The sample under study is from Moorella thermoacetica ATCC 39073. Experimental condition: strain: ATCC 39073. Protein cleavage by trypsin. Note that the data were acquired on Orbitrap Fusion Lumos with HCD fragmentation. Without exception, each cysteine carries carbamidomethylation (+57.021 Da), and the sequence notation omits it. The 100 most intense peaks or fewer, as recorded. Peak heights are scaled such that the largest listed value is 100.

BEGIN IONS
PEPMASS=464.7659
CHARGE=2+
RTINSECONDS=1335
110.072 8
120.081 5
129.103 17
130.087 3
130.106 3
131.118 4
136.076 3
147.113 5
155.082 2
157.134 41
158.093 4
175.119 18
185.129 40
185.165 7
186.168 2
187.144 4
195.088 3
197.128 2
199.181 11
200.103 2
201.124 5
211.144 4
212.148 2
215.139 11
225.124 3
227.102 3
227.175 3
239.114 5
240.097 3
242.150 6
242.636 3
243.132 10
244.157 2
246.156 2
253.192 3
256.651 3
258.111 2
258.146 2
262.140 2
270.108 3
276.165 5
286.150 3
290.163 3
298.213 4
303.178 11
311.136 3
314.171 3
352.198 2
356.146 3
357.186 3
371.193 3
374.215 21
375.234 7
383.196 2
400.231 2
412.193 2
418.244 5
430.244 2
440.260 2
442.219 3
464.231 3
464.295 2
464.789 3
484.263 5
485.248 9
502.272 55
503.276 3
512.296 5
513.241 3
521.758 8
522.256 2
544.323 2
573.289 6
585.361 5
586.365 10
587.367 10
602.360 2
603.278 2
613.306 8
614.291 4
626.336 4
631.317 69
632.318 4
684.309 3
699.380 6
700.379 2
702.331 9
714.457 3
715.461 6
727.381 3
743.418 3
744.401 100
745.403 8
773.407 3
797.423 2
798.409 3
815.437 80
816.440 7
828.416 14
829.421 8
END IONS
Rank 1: IALEQAGAR
Probability correct: 99%
Alternative assignments: none
Mods: none
Chemical formula: C39H69N13O13
Calculated monoisotopic mass: 927.5138 Da
Share of listed intensity explained: 64%
Cleavages seen: 8 of 8
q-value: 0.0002
Neutral mass: 927.517 Da
Matched peaks: 157.134 = a2, 158.093 = y1-17, 175.119 = y1, 185.129 = b2, 200.103 = int(QA), 215.139 = int(LE-28), 225.124 = int(LE-18), 243.132 = int(LE), 246.156 = y2, 286.150 = y3-17, 298.213 = b3, 303.178 = y3, 314.171 = int(ALE), 357.186 = y4-17, 371.193 = int(LEQ), 374.215 = y4, 485.248 = y5-17, 502.272 = y5, 503.276 = y5 isotope, 613.306 = y6-18, 614.291 = y6-17, 631.317 = y6, 632.318 = y6 isotope, 727.381 = y7-17, 744.401 = y7, 745.403 = y7 isotope, 797.423 = y8-18, 798.409 = y8-17, 815.437 = y8, 816.440 = y8 isotope
Further peaks fit a co-eluting peptide: HTIPGDFNHVTR [z=3] - 239.114 = b2, 276.165 = y2, 352.198 = b3, 375.234 = y3, 512.296 = y4, 626.336 = y5, 773.407 = y6